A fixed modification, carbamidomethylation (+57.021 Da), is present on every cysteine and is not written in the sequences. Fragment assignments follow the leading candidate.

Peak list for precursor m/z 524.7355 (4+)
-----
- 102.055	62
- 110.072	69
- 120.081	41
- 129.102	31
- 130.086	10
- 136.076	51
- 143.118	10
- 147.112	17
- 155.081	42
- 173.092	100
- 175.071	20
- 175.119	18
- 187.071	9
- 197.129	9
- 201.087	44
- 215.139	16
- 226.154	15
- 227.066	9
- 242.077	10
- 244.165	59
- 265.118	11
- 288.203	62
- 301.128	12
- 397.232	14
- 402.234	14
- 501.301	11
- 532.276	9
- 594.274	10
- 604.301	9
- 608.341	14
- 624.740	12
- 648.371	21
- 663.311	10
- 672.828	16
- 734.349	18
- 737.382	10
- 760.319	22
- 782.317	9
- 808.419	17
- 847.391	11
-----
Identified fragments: imm E (102.055); imm H (110.072); imm F (120.081); y1-H2O (129.102); y1-NH3 (130.086); imm Y (136.076); y1 (147.112); a2 (173.092); internal GE (187.071); b2 (201.087); y2-H2O (226.154); y2 (244.165); internal YH (301.128); y4 (402.234); y5 (501.301); y15 3+ (594.274); y10 2+ (604.301); y6 (648.371); y11 2+ (672.828); y14 2+ (847.391)
Sequence: AEDSGEYHCVYHFVSAPK 99%
Chemical formula: C93H130N24O30S; Monoisotopic mass: 2094.9105 Da; Matched intensity: 64%; Bond coverage: 10 of 17; From protein: Neuroplastin (NPTN, Q9Y639); Order not fixed by the main ion series: A1-E2, G5-Y7, C9-H12, S15-A16

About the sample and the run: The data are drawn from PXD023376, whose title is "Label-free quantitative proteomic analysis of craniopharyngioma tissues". The sample under study is from Homo sapiens. The sample: material: tumor tissue; clinical group: adamantinomatous craniopharyngioma. The enzyme used for digestion was trypsin. The instrument was Q Exactive Plus, and the fragmentation method was HCD.